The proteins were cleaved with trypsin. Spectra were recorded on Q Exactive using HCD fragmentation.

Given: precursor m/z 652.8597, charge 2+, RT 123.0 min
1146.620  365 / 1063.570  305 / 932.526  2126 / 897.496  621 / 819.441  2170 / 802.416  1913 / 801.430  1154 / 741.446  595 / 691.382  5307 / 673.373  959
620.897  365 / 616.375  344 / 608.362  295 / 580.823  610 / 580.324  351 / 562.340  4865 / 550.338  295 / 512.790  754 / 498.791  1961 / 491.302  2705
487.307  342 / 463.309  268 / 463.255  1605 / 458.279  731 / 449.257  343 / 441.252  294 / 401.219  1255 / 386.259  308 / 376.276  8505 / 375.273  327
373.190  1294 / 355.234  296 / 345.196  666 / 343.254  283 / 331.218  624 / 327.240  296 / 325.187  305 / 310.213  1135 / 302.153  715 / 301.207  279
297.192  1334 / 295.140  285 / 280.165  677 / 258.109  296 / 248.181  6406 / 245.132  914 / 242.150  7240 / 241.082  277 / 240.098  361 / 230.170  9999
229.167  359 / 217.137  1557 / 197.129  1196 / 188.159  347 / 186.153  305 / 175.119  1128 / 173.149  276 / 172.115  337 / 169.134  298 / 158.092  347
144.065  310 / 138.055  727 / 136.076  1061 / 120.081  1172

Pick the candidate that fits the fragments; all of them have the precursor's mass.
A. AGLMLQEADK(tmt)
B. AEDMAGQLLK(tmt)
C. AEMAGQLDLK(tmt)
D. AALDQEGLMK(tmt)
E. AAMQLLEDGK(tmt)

(A)

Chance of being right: 99%
Identified fragments: 217.137 [int(LM-28)] | 230.170 [tag ion] | 240.098 [int(QE-18)] | 242.150 [b3] | 245.132 [int(LM)] | 258.109 [int(QE)] | 302.153 [int(GLM)] | 345.196 [a4] | 373.190 [b4] | 376.276 [y1] | 401.219 [y5-18(2+)] | 491.302 [y2] | 562.340 [y3] | 673.373 [y4-18] | 691.382 [y4] | 801.430 [y5-18] | 802.416 [y5-17] | 819.441 [y5] | 932.526 [y6] | 1063.570 [y7]